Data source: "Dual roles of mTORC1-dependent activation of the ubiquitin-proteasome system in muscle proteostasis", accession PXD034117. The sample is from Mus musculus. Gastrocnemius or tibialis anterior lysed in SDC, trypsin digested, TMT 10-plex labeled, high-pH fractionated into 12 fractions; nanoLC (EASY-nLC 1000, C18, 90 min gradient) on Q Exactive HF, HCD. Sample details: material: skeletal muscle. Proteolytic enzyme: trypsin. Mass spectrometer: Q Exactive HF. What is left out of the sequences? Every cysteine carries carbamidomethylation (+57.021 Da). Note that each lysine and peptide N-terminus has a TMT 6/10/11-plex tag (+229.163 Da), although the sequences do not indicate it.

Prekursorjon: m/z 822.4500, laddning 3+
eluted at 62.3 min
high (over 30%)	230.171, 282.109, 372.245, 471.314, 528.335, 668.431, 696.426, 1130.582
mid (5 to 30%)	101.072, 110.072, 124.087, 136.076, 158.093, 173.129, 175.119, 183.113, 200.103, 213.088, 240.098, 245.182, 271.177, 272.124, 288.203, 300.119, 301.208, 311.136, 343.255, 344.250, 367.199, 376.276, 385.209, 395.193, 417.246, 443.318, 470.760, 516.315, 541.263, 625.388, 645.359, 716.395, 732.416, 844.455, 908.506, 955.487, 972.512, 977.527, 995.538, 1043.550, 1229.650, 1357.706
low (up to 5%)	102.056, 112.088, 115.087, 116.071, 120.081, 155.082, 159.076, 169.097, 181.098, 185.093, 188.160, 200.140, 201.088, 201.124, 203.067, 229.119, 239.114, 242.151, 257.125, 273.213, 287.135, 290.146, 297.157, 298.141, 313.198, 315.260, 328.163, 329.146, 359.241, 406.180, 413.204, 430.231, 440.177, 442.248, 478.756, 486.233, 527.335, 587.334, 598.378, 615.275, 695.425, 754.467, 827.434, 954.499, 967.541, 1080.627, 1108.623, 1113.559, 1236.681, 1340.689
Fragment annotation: [(101.072, "immonium Q"), (102.056, "immonium E"), (112.088, "immonium R-NH3"), (155.082, "int GP"), (158.093, "y1-NH3"), (159.076, "int SA"), (169.097, "int PA"), (173.129, "int SL-CO"), (175.119, "y1"), (183.113, "int SL-H2O"), (185.093, "int PD-CO"), (200.103, "int AQ"), (201.088, "int AE"), (201.124, "int SL"), (203.067, "int DS"), (213.088, "int PD"), (229.119, "int EV"), (230.171, "tag ion"), (242.151, "int LQ"), (257.125, "int QQ"), (271.177, "y2-NH3"), (273.213, "a1"), (282.109, "int PDS-H2O"), (287.135, "int SAQ"), (288.203, "y2"), (300.119, "int PDS"), (301.208, "b1"), (311.136, "int QAE-H2O"), (328.163, "int AQQ"), (329.146, "int QAE"), (344.250, "a2"), (372.245, "b2"), (413.204, "int PDSL"), (417.246, "y3"), (443.318, "a3"), (471.314, "b3"), (516.315, "y4"), (528.335, "b4"), (541.263, "int PDSLQ"), (625.388, "b5"), (645.359, "y5"), (668.431, "a6"), (696.426, "b6"), (716.395, "y6"), (827.434, "y7-NH3"), (844.455, "y7"), (908.506, "b8"), (954.499, "y8-H2O"), (955.487, "y8-NH3"), (967.541, "a9"), (972.512, "y8"), (977.527, "b9-H2O"), (995.538, "b9"), (1043.550, "y9"), (1080.627, "a10"), (1108.623, "b10"), (1113.559, "y10-NH3"), (1130.582, "y10"), (1229.650, "y11"), (1236.681, "b11"), (1340.689, "y12-NH3"), (1357.706, "y12")]
Shortlist:
- AAVGPAPDSLQVSAQQAEVELR | near certain
Mass error: +6.4 ppm
Explained intensity: 82%
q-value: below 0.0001
Precursor neutral mass: 2464.328 Da